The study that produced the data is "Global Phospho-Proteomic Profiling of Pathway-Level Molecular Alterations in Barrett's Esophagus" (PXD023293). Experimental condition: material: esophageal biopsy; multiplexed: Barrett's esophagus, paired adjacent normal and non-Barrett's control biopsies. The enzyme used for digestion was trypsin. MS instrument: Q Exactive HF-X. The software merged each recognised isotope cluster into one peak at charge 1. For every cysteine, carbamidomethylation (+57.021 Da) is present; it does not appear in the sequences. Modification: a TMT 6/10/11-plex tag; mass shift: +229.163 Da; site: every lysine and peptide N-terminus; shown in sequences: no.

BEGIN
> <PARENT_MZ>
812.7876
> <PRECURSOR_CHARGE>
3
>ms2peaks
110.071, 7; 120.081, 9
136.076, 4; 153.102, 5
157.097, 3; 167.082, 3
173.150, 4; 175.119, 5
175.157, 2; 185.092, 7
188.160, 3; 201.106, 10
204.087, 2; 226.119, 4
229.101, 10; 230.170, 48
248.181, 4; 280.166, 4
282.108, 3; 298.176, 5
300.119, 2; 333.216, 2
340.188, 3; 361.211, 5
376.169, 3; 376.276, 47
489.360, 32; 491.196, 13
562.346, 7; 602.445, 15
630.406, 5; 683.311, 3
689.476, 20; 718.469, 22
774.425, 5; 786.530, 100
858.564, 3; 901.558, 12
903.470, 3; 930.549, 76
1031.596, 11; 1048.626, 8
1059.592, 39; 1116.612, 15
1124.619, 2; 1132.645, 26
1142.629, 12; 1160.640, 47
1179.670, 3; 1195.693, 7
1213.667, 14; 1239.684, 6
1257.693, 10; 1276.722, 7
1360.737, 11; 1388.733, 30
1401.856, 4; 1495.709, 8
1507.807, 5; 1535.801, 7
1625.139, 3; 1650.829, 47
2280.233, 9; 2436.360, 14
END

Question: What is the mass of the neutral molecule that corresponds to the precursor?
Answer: (m/z − 1.00728) × 3 = 2435.341 Da.

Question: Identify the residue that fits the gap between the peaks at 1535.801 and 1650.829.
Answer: Gap 115.028: aspartate (D), residue mass 115.027.

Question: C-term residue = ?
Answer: It is lysine (K).

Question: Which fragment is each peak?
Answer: 376.28 -> y1, 489.36 -> y2, 602.45 -> y3, 689.48 -> y4, 786.53 -> y5, 901.56 -> y6, 1048.63 -> y7, 1179.67 -> y8, 1276.72 -> y9, 361.21 -> b1, 718.47 -> b2, 930.55 -> b4, 1059.59 -> b5, 1160.64 -> b6, 1257.69 -> b7, 1388.73 -> b8, 1535.80 -> b9, 1650.83 -> b10, 1031.60 -> y7-NH3, 1360.74 -> y10-NH3, 1142.63 -> b6-H2O, 1239.68 -> b7-H2O, 333.22 -> a1, 1132.65 -> a6, 1507.81 -> a9, 2436.36 -> prec, 157.10 -> internal PS-CO, 167.08 -> internal PS-H2O, 185.09 -> internal PS, 201.11 -> internal PM-CO, 229.10 -> internal PM, 280.17 -> internal PSL-H2O, 282.11 -> internal DPS-H2O, 298.18 -> internal PSL, 300.12 -> internal DPS, 376.17 -> internal PMF, 491.20 -> internal PMFD, 120.08 -> immonium F, 230.17 -> intact tag

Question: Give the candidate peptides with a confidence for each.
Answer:
* MKPDETPMFDPSLLK [99%]

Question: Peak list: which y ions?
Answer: y1, y2, y3, y4, y5, y6, y7, y8 and y9.